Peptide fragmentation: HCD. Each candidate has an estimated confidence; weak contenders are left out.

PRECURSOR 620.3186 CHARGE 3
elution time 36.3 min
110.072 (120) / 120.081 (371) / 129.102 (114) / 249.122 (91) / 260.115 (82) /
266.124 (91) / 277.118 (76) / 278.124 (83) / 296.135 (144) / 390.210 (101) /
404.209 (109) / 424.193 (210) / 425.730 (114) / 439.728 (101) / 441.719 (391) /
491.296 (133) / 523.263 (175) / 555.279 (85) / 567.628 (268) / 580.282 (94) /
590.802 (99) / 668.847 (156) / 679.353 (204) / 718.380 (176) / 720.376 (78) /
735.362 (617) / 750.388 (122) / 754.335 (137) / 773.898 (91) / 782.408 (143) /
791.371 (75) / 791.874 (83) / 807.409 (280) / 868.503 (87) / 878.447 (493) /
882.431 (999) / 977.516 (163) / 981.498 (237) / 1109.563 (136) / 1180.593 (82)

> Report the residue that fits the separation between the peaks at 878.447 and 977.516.
For a gap of 99.069, the match is valine (V), with residue mass 99.068.

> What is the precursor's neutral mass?
(m/z − 1.00728) × 3 = 1857.934 Da.

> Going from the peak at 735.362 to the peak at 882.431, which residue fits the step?
A residue mass of 147.068, that of phenylalanine (F), matches the observed gap of 147.069.

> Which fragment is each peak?
imm. H: 110.072
imm. F: 120.081
y1-H2O: 129.102
int HQ: 266.124
b3-H2O: 278.124
b3: 296.135
b9 2+: 404.209
b4: 424.193
b10 2+: 439.728
y7 2+: 441.719
y4: 491.296
b5: 523.263
y10 2+: 555.279
y16 3+: 567.628
b6: 580.282
y11 2+: 590.802
y13 2+: 668.847
b7: 679.353
y14 2+: 718.380
y6: 735.362
b8: 750.388
y15-NH3 2+: 773.898
y15 2+: 782.408
b9: 807.409
b10: 878.447
y7: 882.431
b11: 977.516
y8: 981.498
y10: 1109.563
y11: 1180.593

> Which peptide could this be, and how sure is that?
ASHQVGVAGAVFDESTRK, 0.99